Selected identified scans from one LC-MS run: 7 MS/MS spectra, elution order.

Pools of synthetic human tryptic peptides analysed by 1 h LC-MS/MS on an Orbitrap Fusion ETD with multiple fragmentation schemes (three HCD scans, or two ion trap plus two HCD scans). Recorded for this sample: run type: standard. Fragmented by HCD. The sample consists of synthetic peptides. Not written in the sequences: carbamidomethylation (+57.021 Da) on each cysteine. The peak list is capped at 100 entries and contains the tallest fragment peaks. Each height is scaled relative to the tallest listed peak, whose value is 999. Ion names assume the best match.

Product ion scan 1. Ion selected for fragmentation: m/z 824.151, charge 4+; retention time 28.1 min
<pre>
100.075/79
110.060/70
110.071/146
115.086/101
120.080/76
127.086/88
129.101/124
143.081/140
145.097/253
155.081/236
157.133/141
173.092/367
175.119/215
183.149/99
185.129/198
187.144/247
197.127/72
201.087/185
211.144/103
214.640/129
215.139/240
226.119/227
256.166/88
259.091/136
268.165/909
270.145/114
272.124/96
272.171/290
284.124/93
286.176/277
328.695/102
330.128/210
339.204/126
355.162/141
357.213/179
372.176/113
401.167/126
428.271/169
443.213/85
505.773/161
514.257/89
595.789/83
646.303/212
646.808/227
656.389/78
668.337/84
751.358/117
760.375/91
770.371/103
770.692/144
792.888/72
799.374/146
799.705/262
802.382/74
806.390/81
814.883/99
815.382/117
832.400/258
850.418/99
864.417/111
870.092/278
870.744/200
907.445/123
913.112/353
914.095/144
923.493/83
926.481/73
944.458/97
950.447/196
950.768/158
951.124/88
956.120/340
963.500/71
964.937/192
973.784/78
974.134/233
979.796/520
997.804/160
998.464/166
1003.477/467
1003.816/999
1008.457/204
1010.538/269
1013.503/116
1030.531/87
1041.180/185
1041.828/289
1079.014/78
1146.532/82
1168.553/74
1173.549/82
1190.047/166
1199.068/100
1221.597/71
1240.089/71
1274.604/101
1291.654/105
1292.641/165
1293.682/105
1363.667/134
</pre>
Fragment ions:
* 175.119 = y1
* 272.171 = y2
* 428.271 = y3
* 214.640 = y3(2+)
* 656.389 = y5
* 328.695 = y5(2+)
* 1030.531 = y9
* 595.789 = y10(2+)
* 646.303 = y11(2+)
* 964.937 = y17(2+)
* 1008.457 = y18(2+)
* 770.371 = y20(3+)
* 799.374 = y21(3+)
* 832.400 = y22(3+)
* 870.092 = y23(3+)
* 979.796 = y26(3+)
* 1003.477 = y27(3+)
* 1041.180 = y28(3+)
* 806.390 = y29(4+)
* 173.092 = b2
* 286.176 = b3
* 357.213 = b4
* 668.337 = b19(3+)
* 913.112 = b26(3+)
* 956.120 = b27(3+)
* 926.481 = y8-NH3
* 1013.503 = y9-NH3
* 1173.549 = y10-NH3
* 1274.604 = y11-NH3
* 814.883 = y14-NH3(2+)
* 1146.532 = y20-NH3(2+)
* 1190.047 = y21-NH3(2+)
* 155.081 = b2-H2O
* 268.165 = b3-H2O
* 339.204 = b4-H2O
* 145.097 = a2
* 115.086 = int(AA-CO)
* 143.081 = int(AA)
* 157.133 = int(LA-CO)
* 185.129 = int(LA)
* 187.144 = int(TL-CO)
* 197.127 = int(TL-H2O)
* 201.087 = int(AE)
* 215.139 = int(TL)
* 226.119 = int(PQ)
* 256.166 = int(LAA)
* 259.091 = int(EE)
* 272.124 = int(AAE)
* 284.124 = int(PGE)
* 330.128 = int(AEE)
* 355.162 = int(EPQ)
* 372.176 = int(EEL)
* 401.167 = int(AAEE)
* 443.213 = int(AEEL)
* 110.071 = Imm-H
* 646.808 = y11(2+) M+1
* 799.705 = y21(3+) M+1
* 815.382 = y14-NH3(2+) M+1
* 1003.816 = y27(3+) M+1
Candidates, best first:
1. ATLAAEELVSHRSPGEPQETCSGTEVERPR (very strong, 99%)
Precursor neutral mass: 3292.575 Da
Order not fixed by the main ion series: A5-E7, H11-R12, P14-E19, S22-E25

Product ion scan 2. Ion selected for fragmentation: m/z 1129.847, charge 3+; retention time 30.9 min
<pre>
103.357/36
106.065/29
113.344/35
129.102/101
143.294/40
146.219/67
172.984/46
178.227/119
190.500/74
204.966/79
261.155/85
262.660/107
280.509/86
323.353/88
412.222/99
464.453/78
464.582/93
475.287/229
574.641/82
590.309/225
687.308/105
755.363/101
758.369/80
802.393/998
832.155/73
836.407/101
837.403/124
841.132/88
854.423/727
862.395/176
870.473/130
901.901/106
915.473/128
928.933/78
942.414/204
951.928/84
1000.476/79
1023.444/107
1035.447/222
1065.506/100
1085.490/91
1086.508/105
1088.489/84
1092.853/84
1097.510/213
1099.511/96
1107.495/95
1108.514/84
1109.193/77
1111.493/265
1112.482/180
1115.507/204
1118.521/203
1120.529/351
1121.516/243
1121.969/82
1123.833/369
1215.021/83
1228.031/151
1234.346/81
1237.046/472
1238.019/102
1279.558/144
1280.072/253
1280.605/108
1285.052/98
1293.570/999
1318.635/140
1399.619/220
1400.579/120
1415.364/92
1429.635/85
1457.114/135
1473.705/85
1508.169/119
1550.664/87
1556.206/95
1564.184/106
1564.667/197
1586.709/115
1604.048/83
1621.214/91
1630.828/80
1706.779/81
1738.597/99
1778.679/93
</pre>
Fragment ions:
* 261.155 = y2
* 475.287 = y4
* 590.309 = y5
* 802.393 = y7
* 915.473 = y8
* 1318.635 = y12
* 870.473 = b8
* 1586.709 = b14
* 862.395 = b15(2+)
* 942.414 = b16(2+)
* 1035.447 = b18(2+)
* 1237.046 = b22(2+)
* 1293.570 = b23(2+)
* 1399.619 = b25(2+)
* 1457.114 = b26(2+)
* 1564.184 = b28(2+)
* 1621.214 = b29(2+)
* 129.102 = y1-H2O
* 1706.779 = b15-NH3
* 1228.031 = b22-H2O(2+)
* 1285.052 = b23-NH3(2+)
* 1123.833 = precursor-H2O(3+)
Candidates, best first:
1. SLLGERVDENTEENHCGETSSQIPDDTLNK (strong, 90%)
Precursor neutral mass: 3386.519 Da
Order not fixed by the main ion series: S1-D8, E9-N14, G17-E18, T19-Q22, P24-D25, T27-L28

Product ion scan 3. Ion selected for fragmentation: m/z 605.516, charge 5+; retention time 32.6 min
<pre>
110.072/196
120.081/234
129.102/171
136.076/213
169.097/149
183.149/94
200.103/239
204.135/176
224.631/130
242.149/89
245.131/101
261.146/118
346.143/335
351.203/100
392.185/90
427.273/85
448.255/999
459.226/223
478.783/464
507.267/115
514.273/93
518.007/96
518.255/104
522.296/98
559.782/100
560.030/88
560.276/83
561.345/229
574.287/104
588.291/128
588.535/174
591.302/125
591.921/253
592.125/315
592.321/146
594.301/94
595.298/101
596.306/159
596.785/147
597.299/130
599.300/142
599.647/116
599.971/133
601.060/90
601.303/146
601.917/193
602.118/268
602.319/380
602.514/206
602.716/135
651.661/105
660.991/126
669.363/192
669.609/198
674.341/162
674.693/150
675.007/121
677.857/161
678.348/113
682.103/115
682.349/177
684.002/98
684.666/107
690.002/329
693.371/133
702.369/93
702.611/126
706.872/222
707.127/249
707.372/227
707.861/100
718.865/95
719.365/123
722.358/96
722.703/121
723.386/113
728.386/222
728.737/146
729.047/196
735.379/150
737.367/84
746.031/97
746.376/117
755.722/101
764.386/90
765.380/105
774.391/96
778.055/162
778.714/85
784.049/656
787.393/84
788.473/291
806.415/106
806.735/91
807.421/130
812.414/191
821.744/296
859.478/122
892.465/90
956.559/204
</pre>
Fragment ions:
* 204.135 = y2
* 351.203 = y3
* 448.255 = y4
* 224.631 = y4(2+)
* 561.345 = y5
* 788.473 = y8
* 956.559 = y10
* 478.783 = y10(2+)
* 522.296 = y11(2+)
* 677.857 = y14(2+)
* 728.386 = y15(2+)
* 806.415 = y17(2+)
* 806.735 = y24(3+)
* 200.103 = b2
* 507.267 = b5
* 693.371 = b7
* 735.379 = b14(2+)
* 660.991 = b19(3+)
* 690.002 = b20(3+)
* 722.358 = b21(3+)
* 746.031 = b22(3+)
* 784.049 = b24(3+)
* 821.744 = b25(3+)
* 129.102 = y1-H2O
* 719.365 = y15-H2O(2+)
* 245.131 = b5-H2O(2+)
* 601.303 = b11-NH3(2+)
* 601.917 = precursor-H2O(5+)
* 602.118 = precursor-NH3(5+)
* 169.097 = int(PA)
* 110.072 = Imm-H
* 120.081 = Imm-F
* 136.076 = Imm-Y
* 602.319 = precursor-NH3(5+) M+1
* 602.514 = precursor-NH3(5+) M+2
* 602.716 = precursor-NH3(5+) M+3
Candidates, best first:
1. AQVHAVSFYSKGHGVTSSHSPAGGILPFGK (very strong, 99%)
Precursor neutral mass: 3022.544 Da
Order not fixed by the main ion series: A1-Q2, V3-A5, F8-H13, S17-H19, G29-K30

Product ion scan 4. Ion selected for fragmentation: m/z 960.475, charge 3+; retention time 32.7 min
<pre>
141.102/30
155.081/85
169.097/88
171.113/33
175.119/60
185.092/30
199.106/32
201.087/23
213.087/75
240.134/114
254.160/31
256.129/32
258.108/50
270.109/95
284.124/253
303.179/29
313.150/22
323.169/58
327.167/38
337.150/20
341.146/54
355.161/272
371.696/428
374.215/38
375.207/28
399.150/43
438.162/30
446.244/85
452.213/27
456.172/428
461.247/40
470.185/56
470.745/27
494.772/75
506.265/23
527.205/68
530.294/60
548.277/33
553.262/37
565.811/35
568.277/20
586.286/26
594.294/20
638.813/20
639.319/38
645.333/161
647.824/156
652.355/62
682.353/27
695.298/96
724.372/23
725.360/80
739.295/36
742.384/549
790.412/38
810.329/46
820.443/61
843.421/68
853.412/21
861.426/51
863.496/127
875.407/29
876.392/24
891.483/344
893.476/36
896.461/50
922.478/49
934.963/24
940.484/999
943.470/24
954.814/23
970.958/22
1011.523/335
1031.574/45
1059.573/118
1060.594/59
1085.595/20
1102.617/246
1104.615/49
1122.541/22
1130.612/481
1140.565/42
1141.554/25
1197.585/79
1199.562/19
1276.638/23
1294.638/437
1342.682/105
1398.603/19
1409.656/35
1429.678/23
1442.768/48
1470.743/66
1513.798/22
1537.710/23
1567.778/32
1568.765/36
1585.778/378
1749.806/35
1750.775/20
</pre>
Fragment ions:
* 175.119 = y1
* 303.179 = y2
* 374.215 = y3
* 461.247 = y4
* 548.277 = y5
* 645.333 = y6
* 323.169 = y6(2+)
* 742.384 = y7
* 371.696 = y7(2+)
* 940.484 = y9
* 470.745 = y9(2+)
* 1011.523 = y10
* 506.265 = y10(2+)
* 1140.565 = y11
* 1197.585 = y12
* 1294.638 = y13
* 647.824 = y13(2+)
* 1409.656 = y14
* 1537.710 = y16
* 1749.806 = y18
* 875.407 = y18(2+)
* 254.160 = b2
* 652.355 = b6
* 375.207 = b7(2+)
* 820.443 = b8
* 891.483 = b9
* 446.244 = b9(2+)
* 494.772 = b10(2+)
* 1059.573 = b11
* 530.294 = b11(2+)
* 1130.612 = b12
* 565.811 = b12(2+)
* 1342.682 = b14
* 1470.743 = b16
* 1585.778 = b17
* 724.372 = y7-H2O
* 725.360 = y7-NH3
* 922.478 = y9-H2O
* 1276.638 = y13-H2O
* 638.813 = y13-H2O(2+)
* 1567.778 = b17-H2O
* 1568.765 = b17-NH3
* 861.426 = b19-H2O(2+)
* 1031.574 = a11
* 1102.617 = a12
* 141.102 = int(PA-CO)
* 155.081 = int(PG)
* 169.097 = int(PA)
* 171.113 = int(PT-CO)
* 185.092 = int(PS)
* 199.106 = int(PT)
* 201.087 = int(EA)
* 213.087 = int(PD)
* 240.134 = int(PAA)
* 258.108 = int(GEA)
* 270.109 = int(PDG)
* 284.124 = int(APD)
* 341.146 = int(APDG)
* 355.161 = int(AAPD)
* 399.150 = int(DPGE)
* 452.213 = int(PAAPD)
* 456.172 = int(PDGAD)
* 553.262 = int(PGEAPT)
Candidates, best first:
1. RPPGPFPAAPAAPDGADPGEAPTPPSSAQR (very strong, 99%)
Precursor neutral mass: 2878.403 Da
Order not fixed by the main ion series: R1-P2, P3-F6, P13-D14, G15-A16, P22-T23

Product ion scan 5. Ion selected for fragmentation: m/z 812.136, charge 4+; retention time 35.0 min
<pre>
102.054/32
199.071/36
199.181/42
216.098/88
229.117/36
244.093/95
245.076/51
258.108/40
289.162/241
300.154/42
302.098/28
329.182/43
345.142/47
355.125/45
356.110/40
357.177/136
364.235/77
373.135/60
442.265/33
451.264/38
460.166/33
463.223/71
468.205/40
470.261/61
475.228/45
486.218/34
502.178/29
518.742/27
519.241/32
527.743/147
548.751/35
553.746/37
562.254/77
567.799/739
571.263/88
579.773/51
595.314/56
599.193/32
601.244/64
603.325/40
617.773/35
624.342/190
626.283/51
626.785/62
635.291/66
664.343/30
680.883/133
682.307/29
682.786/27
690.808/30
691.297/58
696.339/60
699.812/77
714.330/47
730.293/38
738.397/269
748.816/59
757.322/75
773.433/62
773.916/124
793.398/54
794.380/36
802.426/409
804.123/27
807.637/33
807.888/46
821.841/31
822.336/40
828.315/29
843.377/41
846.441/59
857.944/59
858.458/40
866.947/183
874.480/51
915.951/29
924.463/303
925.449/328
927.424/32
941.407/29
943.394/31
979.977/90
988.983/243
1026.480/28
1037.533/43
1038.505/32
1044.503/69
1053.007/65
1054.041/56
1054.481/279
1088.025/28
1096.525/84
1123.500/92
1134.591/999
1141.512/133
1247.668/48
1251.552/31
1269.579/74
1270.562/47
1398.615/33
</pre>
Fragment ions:
* 289.162 = y2
* 475.228 = y4
* 603.325 = y5
* 773.433 = y7
* 874.480 = y8
* 1037.533 = y9
* 1134.591 = y10
* 567.799 = y10(2+)
* 1247.668 = y11
* 624.342 = y11(2+)
* 680.883 = y12(2+)
* 738.397 = y13(2+)
* 773.916 = y14(2+)
* 802.426 = y15(2+)
* 866.947 = y16(2+)
* 924.463 = y17(2+)
* 988.983 = y18(2+)
* 1053.007 = y19(2+)
* 1096.525 = y20(2+)
* 364.235 = b3
* 451.264 = b4
* 595.314 = b6
* 463.223 = b9(2+)
* 1054.481 = b10
* 527.743 = b10(2+)
* 1141.512 = b11
* 571.263 = b11(2+)
* 1269.579 = b12
* 635.291 = b12(2+)
* 1398.615 = b13
* 699.812 = b13(2+)
* 757.322 = b14(2+)
* 821.841 = b15(2+)
* 943.394 = b18(2+)
* 857.944 = y16-H2O(2+)
* 915.951 = y17-NH3(2+)
* 979.977 = y18-H2O(2+)
* 1044.503 = y19-NH3(2+)
* 1088.025 = y20-NH3(2+)
* 664.343 = b7-H2O
* 518.742 = b10-H2O(2+)
* 1123.500 = b11-H2O
* 562.254 = b11-H2O(2+)
* 1251.552 = b12-H2O
* 626.283 = b12-H2O(2+)
* 690.808 = b13-H2O(2+)
* 691.297 = b13-NH3(2+)
* 748.816 = b14-NH3(2+)
* 199.181 = a2
* 1026.480 = a10
* 807.637 = precursor-H2O(4+)
* 807.888 = precursor-NH3(4+)
* 216.098 = int(SQ)
* 229.117 = int(DL)
* 244.093 = int(EN)
* 245.076 = int(ED)
* 258.108 = int(QE)
* 300.154 = int(ADL)
* 302.098 = int(DEG)
* 345.142 = int(ESQ)
* 355.125 = int(ENE-H2O)
* 357.177 = int(GADL)
* 373.135 = int(ENE)
* 460.166 = int(SENE)
* 502.178 = int(QEDE)
* 102.054 = Imm-E
* 519.241 = b10-H2O(2+) M+1
* 626.785 = b12-H2O(2+) M+1
* 822.336 = b15(2+) M+1
Candidates, best first:
1. LIHSGSSENESQEDEGADLIPYTGLKADNR (very strong, 99%)
Precursor neutral mass: 3244.515 Da
Order not fixed by the main ion series: L1-H3, G5-S6, S7-N9, G24-L25, A27-D28, N29-R30

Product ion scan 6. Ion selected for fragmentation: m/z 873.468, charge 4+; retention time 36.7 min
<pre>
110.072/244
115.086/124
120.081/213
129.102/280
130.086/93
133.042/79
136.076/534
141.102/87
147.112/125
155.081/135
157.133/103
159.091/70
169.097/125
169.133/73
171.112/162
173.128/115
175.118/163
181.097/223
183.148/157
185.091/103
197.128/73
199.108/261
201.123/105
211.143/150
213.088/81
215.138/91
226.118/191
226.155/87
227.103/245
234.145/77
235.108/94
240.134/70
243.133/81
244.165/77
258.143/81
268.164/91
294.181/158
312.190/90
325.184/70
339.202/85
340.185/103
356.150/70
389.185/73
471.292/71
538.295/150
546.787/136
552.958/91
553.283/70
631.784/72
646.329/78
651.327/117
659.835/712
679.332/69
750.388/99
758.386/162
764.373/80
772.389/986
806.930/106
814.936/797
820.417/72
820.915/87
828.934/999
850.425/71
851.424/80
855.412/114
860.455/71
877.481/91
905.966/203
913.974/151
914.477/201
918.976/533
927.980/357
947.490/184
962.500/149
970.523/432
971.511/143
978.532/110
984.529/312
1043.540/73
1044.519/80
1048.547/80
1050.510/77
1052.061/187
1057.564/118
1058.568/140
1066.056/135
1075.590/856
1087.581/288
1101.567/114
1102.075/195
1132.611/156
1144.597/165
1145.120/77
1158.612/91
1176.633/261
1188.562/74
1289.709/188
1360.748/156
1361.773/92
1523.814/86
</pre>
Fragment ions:
* 147.112 = y1
* 471.292 = y4
* 877.481 = y7
* 978.532 = y8
* 1075.590 = y9
* 538.295 = y9(2+)
* 1176.633 = y10
* 1289.709 = y11
* 1360.748 = y12
* 1523.814 = y13
* 546.787 = b9(2+)
* 659.835 = b11(2+)
* 772.389 = b13(2+)
* 828.934 = b14(2+)
* 552.958 = b14(3+)
* 927.980 = b16(2+)
* 984.529 = b17(2+)
* 1066.056 = b18(2+)
* 1101.567 = b19(2+)
* 129.102 = y1-H2O
* 130.086 = y1-NH3
* 258.143 = y2-NH3
* 860.455 = y7-NH3
* 1057.564 = y9-H2O
* 1058.568 = y9-NH3
* 1158.612 = y10-H2O
* 235.108 = b4-NH3(2+)
* 850.425 = b7-NH3
* 947.490 = b8-NH3
* 651.327 = b11-NH3(2+)
* 820.417 = b14-NH3(2+)
* 918.976 = b16-H2O(2+)
* 169.133 = int(PV-CO)
* 171.112 = int(PT-CO)
* 181.097 = int(PT-H2O)
* 183.148 = int(LP-CO)
* 197.128 = int(PV)
* 199.108 = int(PT)
* 211.143 = int(LP)
* 215.138 = int(TI)
* 226.118 = int(PQ)
* 227.103 = int(PE)
* 294.181 = int(LPT-H2O)
* 312.190 = int(LPT)
* 325.184 = int(PVQ)
* 339.202 = int(PQL)
* 136.076 = Imm-Y
* 820.915 = b14-NH3(2+) M+1
* 1102.075 = b19(2+) M+1
Candidates, best first:
1. RNQSRPQPQPEPQLPTIYAITPTYSRPVQK (strong, 90%)
Precursor neutral mass: 3489.843 Da
Order not fixed by the main ion series: R1-Q9, P10-E11, P12-Q13, P15-T16, Y24-R26, P27-Q29

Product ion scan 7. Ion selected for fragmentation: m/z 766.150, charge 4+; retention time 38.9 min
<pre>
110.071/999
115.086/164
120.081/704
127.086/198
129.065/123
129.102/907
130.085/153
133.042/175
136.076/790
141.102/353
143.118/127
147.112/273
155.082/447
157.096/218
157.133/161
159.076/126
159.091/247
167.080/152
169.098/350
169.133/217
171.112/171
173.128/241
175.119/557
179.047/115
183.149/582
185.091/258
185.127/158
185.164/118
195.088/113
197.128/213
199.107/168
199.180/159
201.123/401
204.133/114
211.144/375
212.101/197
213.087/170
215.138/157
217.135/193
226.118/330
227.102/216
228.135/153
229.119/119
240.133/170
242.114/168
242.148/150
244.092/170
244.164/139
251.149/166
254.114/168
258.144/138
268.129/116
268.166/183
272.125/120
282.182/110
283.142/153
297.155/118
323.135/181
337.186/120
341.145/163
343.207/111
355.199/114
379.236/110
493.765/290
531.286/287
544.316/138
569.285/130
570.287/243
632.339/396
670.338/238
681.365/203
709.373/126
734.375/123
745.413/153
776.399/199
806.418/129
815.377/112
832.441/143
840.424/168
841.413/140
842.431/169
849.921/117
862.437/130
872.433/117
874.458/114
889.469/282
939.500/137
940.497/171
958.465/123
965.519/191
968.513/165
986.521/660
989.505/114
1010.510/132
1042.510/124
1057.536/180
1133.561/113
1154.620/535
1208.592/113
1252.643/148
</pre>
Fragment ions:
* 175.119 = y1
* 343.207 = y3
* 531.286 = y5
* 632.339 = y6
* 745.413 = y7
* 832.441 = y8
* 889.469 = y9
* 986.521 = y10
* 493.765 = y10(2+)
* 1154.620 = y12
* 251.149 = b4(2+)
* 709.373 = b6
* 355.199 = b6(2+)
* 840.424 = b7
* 939.500 = b8
* 1010.510 = b9
* 570.287 = b10(2+)
* 1252.643 = b11
* 670.338 = b12(2+)
* 872.433 = y9-NH3
* 968.513 = y10-H2O
* 226.118 = int(APG)
* 240.133 = int(GSL-H2O)
* 242.114 = int(PGS)
* 254.114 = int(SPS-H2O)
* 258.144 = int(GSL)
* 272.125 = int(SPS)
* 282.182 = int(LPA)
* 110.071 = Imm-H
Candidates, best first:
1. MKLQAHMVAEISPSSSPLPAPGSLTSTPAR (very strong, 99%)
Precursor neutral mass: 3060.571 Da
Order not fixed by the main ion series: M1-Q4, A5-H6, P13-L18, P19-A20, S26-T27, P28-A29